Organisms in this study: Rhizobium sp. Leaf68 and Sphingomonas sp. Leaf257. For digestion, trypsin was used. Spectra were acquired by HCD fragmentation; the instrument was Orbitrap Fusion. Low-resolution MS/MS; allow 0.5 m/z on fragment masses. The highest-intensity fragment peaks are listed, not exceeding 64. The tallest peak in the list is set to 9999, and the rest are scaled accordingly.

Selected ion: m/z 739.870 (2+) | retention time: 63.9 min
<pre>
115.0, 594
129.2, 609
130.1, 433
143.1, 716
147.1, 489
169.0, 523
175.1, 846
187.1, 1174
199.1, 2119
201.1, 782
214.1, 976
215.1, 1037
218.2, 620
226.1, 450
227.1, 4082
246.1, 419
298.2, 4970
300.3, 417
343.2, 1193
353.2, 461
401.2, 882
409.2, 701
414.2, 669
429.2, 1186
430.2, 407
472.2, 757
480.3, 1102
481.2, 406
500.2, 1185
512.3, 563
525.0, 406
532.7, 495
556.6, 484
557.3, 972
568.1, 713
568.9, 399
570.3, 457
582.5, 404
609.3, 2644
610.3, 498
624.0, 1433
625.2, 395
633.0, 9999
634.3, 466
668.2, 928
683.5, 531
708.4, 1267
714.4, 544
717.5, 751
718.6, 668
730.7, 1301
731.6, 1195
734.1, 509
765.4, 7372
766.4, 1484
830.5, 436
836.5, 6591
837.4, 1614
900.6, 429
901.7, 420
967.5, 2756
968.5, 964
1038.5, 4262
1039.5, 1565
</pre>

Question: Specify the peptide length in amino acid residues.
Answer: 14 residues.

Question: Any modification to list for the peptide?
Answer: The answer is no.

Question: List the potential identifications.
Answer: LTPEAMAGVEAYAR (99%)

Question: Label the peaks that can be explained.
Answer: 175.1 is y1, 187.1 is a2, 215.1 is b2, 246.1 is y2, 409.2 is y3, 480.3 is y4, 481.2 is y4 13C, 512.3 is b5, 609.3 is y5, 610.3 is y5 13C, 624.0 is y12-H2O++, 633.0 is y12++, 683.5 is y13++, 708.4 is y6, 714.4 is b7, 730.7 is prec-H2O++, 765.4 is y7, 766.4 is y7 13C, 836.5 is y8, 837.4 is y8 13C, 967.5 is y9, 968.5 is y9 13C, 1038.5 is y10, 1039.5 is y10 13C